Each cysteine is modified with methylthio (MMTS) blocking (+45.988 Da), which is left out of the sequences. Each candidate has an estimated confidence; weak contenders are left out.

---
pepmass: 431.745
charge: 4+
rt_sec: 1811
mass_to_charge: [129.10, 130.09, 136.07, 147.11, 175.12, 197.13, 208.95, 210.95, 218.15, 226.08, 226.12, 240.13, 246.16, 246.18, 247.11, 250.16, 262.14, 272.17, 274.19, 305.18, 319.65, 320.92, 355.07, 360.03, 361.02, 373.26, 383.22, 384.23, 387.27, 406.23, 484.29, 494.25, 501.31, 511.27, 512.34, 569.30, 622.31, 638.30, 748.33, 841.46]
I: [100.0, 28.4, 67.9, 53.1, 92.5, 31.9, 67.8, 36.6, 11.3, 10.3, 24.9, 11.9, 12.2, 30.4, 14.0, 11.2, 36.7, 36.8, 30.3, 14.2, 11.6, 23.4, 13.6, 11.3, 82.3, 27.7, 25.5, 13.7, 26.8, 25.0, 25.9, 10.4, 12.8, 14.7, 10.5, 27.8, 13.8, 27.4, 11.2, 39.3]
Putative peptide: RLNKNEKPQDQVVR
Certainty: very strong
Chemical formula: C72H126N26O23
Theoretical neutral mass: 1722.9489 Da
Backbone bonds with an ion: 7 of 13
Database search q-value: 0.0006
Protein: Protein TMA108 (TMA108, P40462)
Protein positions: 838-851
Ions assigned:
* 175.12 = y1
* 274.19 = y2
* 305.18 = b5-NH3 2+
* 373.26 = y3
* 384.23 = b3
* 484.29 = y4-NH3
* 501.31 = y4
* 512.34 = b4
* 841.46 = y7

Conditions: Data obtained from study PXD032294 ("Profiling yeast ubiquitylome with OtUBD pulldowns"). The material is from Saccharomyces cerevisiae. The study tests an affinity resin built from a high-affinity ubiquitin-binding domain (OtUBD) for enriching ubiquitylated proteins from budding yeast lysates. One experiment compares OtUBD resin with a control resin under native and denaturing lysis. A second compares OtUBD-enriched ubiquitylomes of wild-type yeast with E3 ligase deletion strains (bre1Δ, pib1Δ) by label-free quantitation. Sample details: material: whole cell lysate, affinity pulldown eluate; medium: YPD; time: mid-exponential phase. The protease here was trypsin. Instrument | Q Exactive.